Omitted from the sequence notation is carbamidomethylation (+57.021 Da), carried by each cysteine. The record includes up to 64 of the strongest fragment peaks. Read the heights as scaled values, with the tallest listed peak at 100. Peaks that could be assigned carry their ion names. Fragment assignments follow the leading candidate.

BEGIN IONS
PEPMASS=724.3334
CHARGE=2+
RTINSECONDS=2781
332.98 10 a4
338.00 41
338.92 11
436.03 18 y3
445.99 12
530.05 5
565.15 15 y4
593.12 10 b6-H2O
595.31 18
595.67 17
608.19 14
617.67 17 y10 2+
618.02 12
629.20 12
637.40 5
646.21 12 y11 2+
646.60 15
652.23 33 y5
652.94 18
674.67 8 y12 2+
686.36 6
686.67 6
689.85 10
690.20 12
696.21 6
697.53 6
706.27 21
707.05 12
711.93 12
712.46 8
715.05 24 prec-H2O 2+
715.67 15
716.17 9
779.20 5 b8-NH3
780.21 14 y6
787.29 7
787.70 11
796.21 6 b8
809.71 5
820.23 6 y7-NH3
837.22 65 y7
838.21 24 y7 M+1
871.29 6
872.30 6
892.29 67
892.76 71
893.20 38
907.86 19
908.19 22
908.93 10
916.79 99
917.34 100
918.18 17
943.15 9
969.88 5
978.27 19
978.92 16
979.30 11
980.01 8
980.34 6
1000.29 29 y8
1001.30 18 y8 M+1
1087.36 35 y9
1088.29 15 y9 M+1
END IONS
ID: VGGFSYGQSEFNR, probability 0.99
Molecular formula: C64H90N18O21 | Calculated monoisotopic mass: 1446.6528 Da | Share of listed intensity explained: 30% | Bond coverage: 10 of 12 | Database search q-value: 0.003 | Measured neutral mass: 1446.652 Da | Peptide ends: one end was not made by the enzyme

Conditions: Sampled organism(s): Rhizobium cf. leguminosarum. Sample details: material: whole cell lysate; treatment: sulfoquinovose. Protein digestion was performed with trypsin. Spectra were recorded on LTQ Orbitrap Elite using CID fragmentation. Fragment tolerance: 0.5 m/z.